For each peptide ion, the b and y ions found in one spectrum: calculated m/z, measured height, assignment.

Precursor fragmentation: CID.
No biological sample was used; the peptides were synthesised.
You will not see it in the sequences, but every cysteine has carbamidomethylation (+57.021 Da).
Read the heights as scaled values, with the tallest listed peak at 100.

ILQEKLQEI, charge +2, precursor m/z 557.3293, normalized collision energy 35
  227.18 / 30 = b2
  261.14 / 16 = y2
  306.69 / 1 = b5 2+
  355.23 / 25 = b3
  363.23 / 1 = b6 2+
  380.22 / 1 = y6 2+
  389.20 / 8 = y3
  427.26 / 6 = b7 2+
  444.25 / 88 = y7 2+
  484.28 / 27 = b4
  491.78 / 100 = b8 2+
  500.79 / 23 = y8 2+
  502.29 / 6 = y4
  612.37 / 13 = b5
  630.38 / 16 = y5
  725.46 / 19 = b6
  759.42 / 42 = y6
  853.51 / 65 = b7
  887.48 / 85 = y7
  982.56 / 23 = b8
  1000.57 / 4 = y8

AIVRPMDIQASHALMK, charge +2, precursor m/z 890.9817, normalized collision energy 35
  278.15 / 1 = y2
  284.20 / 1 = b3
  391.24 / 5 = y3
  440.30 / 4 = b4
  443.23 / 1 = y8 2+
  448.75 / 1 = b8 2+
  462.27 / 6 = y4
  512.78 / 1 = b9 2+
  537.35 / 1 = b5
  548.30 / 2 = b10 2+
  557.29 / 1 = y10 2+
  591.82 / 2 = b11 2+
  599.33 / 5 = y5
  660.35 / 28 = b12 2+
  668.39 / 3 = b6
  671.34 / 2 = y12 2+
  686.37 / 14 = y6
  695.87 / 98 = b13 2+
  749.39 / 1 = y13 2+
  752.41 / 100 = b14 2+
  757.40 / 5 = y7
  783.42 / 58 = b7
  798.92 / 3 = y14 2+
  817.93 / 36 = b15 2+
  855.46 / 2 = y15 2+
  896.50 / 3 = b8
  998.55 / 37 = y9
  1024.56 / 9 = b9
  1095.60 / 15 = b10
  1113.57 / 3 = y10
  1182.63 / 23 = b11
  1244.61 / 1 = y11
  1319.69 / 12 = b12
  1341.67 / 10 = y12
  1390.73 / 13 = b13
  1503.81 / 3 = b14
  1596.83 / 1 = y14
  1634.85 / 2 = b15

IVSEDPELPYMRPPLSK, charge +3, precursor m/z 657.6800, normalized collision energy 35
  213.16 / 21 = b2
  234.14 / 1 = y2
  271.17 / 1 = y5 2+
  300.19 / 4 = b3
  347.23 / 1 = y3
  349.22 / 1 = y6 2+
  414.74 / 1 = y7 2+
  429.23 / 3 = b4
  444.28 / 1 = y4
  496.27 / 1 = y8 2+
  541.33 / 3 = y5
  544.26 / 20 = b5
  641.31 / 1 = b6
  697.44 / 1 = y6
  714.39 / 100 = y12 2+
  764.38 / 1 = b13 2+
  770.36 / 4 = b7
  771.90 / 39 = y13 2+
  828.48 / 3 = y7
  836.42 / 19 = y14 2+
  869.45 / 1 = b15 2+
  883.44 / 4 = b8
  912.96 / 2 = b16 2+
  929.47 / 47 = y16 2+
  980.49 / 1 = b9
  991.54 / 1 = y8
  1088.59 / 5 = y9
  1143.56 / 1 = b10
  1201.68 / 1 = y10
  1274.60 / 1 = b11
  1427.77 / 1 = y12

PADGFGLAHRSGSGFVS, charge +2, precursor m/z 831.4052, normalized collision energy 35
  284.12 / 3 = b3
  341.15 / 1 = b4
  352.19 / 1 = y3
  409.21 / 1 = y4
  467.23 / 1 = y9 2+
  488.21 / 2 = b5
  496.24 / 1 = y5
  511.76 / 1 = b10 2+
  545.24 / 1 = b6
  553.26 / 1 = y6
  555.28 / 1 = b11 2+
  559.29 / 1 = y11 2+
  587.80 / 4 = y12 2+
  627.30 / 5 = b13 2+
  640.29 / 5 = y7
  655.82 / 7 = b14 2+
  658.32 / 3 = b7
  661.34 / 1 = y13 2+
  689.85 / 31 = y14 2+
  729.35 / 66 = b15 2+
  729.36 / 66 = b8
  747.36 / 10 = y15 2+
  778.88 / 100 = b16 2+
  782.88 / 5 = y16 2+
  796.39 / 12 = y8
  866.42 / 8 = b9
  933.45 / 18 = y9
  1004.49 / 19 = y10
  1022.52 / 9 = b10
  1109.55 / 2 = b11
  1117.57 / 3 = y11
  1166.57 / 2 = b12
  1174.60 / 13 = y12
  1253.60 / 1 = b13
  1310.62 / 1 = b14
  1321.66 / 1 = y13
  1378.69 / 4 = y14
  1457.69 / 1 = b15
  1493.71 / 1 = y15
  1556.76 / 1 = b16
  1564.75 / 1 = y16

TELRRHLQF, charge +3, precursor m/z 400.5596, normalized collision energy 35
  166.09 / 27 = y1
  231.10 / 8 = b2
  250.65 / 1 = b4 2+
  272.65 / 1 = y4 2+
  294.14 / 3 = y2
  350.70 / 1 = y5 2+
  397.23 / 1 = b6 2+
  407.23 / 1 = y3
  428.75 / 2 = y6 2+
  453.77 / 47 = b7 2+
  500.28 / 1 = b4
  517.80 / 100 = b8 2+
  544.29 / 1 = y4
  549.81 / 14 = y8 2+
  656.38 / 2 = b5
  700.39 / 1 = y5
  793.44 / 1 = b6
  906.53 / 1 = b7

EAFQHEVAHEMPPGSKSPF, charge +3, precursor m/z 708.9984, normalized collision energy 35
  263.14 / 22 = y2
  283.15 / 1 = y5 2+
  307.14 / 1 = b5 2+
  348.16 / 3 = b3
  350.17 / 11 = y3
  360.19 / 5 = y7 2+
  408.72 / 76 = y8 2+
  421.20 / 3 = b7 2+
  474.24 / 7 = y9 2+
  476.21 / 1 = b4
  478.27 / 3 = y4
  525.24 / 13 = b9 2+
  565.30 / 6 = y5
  589.76 / 65 = b10 2+
  607.29 / 14 = y11 2+
  613.27 / 10 = b5
  622.32 / 14 = y6
  642.81 / 24 = y12 2+
  655.29 / 100 = b11 2+
  692.34 / 38 = y13 2+
  719.37 / 17 = y7
  742.32 / 7 = b6
  752.34 / 1 = b13 2+
  756.86 / 5 = y14 2+
  816.43 / 84 = y8
  824.36 / 7 = b15 2+
  825.39 / 18 = y15 2+
  841.38 / 7 = b7
  888.41 / 30 = b16 2+
  889.42 / 15 = y16 2+
  912.42 / 8 = b8
  931.93 / 37 = b17 2+
  947.47 / 22 = y9
  962.95 / 6 = y17 2+
  980.45 / 4 = b18 2+
  998.47 / 4 = y18 2+
  1049.48 / 5 = b9
  1076.51 / 3 = y10
  1178.52 / 4 = b10
  1213.57 / 3 = y11
  1284.60 / 1 = y12
  1309.56 / 25 = b11
  1647.72 / 1 = b15
  1649.77 / 1 = y15

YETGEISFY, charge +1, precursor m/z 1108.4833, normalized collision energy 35
  329.15 / 3 = y2
  394.16 / 2 = b3
  416.18 / 1 = y3
  451.18 / 3 = b4
  529.27 / 6 = y4
  580.22 / 15 = b5
  658.31 / 2 = y5
  693.31 / 57 = b6
  715.33 / 3 = y6
  780.34 / 37 = b7
  816.38 / 24 = y7
  927.41 / 100 = b8
  945.42 / 14 = y8